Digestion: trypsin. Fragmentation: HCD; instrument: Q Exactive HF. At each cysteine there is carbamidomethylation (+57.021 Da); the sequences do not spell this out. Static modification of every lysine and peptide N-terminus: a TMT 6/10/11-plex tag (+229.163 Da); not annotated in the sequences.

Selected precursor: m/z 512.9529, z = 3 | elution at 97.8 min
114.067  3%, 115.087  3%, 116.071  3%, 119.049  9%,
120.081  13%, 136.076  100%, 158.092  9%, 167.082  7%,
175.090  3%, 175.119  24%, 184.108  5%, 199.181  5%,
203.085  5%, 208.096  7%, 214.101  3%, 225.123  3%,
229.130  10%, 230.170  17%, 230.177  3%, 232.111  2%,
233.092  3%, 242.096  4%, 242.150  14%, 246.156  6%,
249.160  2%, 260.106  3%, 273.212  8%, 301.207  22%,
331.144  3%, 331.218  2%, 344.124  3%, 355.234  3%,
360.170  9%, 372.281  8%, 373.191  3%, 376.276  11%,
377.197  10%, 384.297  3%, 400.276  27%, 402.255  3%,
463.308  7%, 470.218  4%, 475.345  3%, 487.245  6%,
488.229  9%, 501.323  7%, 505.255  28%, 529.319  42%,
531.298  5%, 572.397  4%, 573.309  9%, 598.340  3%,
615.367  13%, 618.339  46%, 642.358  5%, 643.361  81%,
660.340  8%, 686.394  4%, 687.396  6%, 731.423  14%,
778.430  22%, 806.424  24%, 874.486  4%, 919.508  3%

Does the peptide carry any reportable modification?
Modifications to report: none.

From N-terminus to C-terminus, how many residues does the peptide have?
Number of residues: 11.

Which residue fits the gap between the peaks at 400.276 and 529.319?
Difference 129.043, in line with glutamate (E) (residue mass 129.043).

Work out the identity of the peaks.
- Y immonium, 136.08
- y(1)-NH3, 158.09
- MA-CO internal, 175.09
- y(1), 175.12
- MA internal, 203.09
- y(2)-NH3, 229.13
- tag ion, 230.17
- QM-CO internal, 232.11
- IQ internal, 242.15
- y(2), 246.16
- QM internal, 260.11
- a(1), 273.21
- b(1), 301.21
- QMA internal, 331.14
- LIQ internal, 355.23
- y(3)-NH3, 360.17
- a(2), 372.28
- IQM internal, 373.19
- y(3), 377.20
- b(2), 400.28
- y(4)-H2O, 487.25
- y(4)-NH3, 488.23
- a(3), 501.32
- y(4), 505.26
- b(3), 529.32
- a(4), 615.37
- y(5), 618.34
- b(4), 643.36
- y(6), 731.42
- a(5), 778.43
- b(5), 806.42
- b(6), 919.51

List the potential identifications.
1. AVENYLIQMAR, probability 0.99

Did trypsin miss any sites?
Missed cleavages: none.

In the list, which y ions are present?
y1, y2, y3, y4, y5 and y6.